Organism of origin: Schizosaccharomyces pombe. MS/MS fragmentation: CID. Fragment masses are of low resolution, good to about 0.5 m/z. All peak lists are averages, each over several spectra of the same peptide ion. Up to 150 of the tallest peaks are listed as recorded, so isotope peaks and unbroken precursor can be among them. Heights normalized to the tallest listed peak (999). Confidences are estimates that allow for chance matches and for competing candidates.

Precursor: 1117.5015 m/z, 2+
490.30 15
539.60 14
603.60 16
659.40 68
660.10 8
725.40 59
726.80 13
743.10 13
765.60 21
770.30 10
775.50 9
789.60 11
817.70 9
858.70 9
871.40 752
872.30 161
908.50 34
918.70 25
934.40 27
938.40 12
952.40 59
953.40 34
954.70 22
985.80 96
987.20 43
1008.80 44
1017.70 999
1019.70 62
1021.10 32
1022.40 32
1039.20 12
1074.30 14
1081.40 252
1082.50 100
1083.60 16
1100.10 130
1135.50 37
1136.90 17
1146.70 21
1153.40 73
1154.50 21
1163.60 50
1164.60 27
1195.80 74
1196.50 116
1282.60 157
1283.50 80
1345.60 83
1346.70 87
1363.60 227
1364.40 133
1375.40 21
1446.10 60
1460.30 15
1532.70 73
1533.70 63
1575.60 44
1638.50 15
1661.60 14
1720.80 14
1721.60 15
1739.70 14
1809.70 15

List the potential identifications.
#1 VTPQM[Oxidation]ESYSNPIPDYYGEK, 0.99

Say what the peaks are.
659.40 y5+, 871.40 y7+, 872.30 y7+ 13C, 934.40 b8-H2O+, 952.40 b8+, 953.40 b8+ 13C, 1017.70 y17++, 1022.40 b9-NH3+, 1081.40 y9+, 1082.50 y9+ 13C, 1135.50 b10-H2O+, 1153.40 b10+, 1154.50 b10+ 13C, 1282.60 y11+, 1283.50 y11+ 13C, 1345.60 b12-H2O+, 1346.70 b12-NH3+, 1363.60 b12+, 1364.40 b12+ 13C, 1532.70 y13+, 1533.70 y13+ 13C, 1575.60 b14+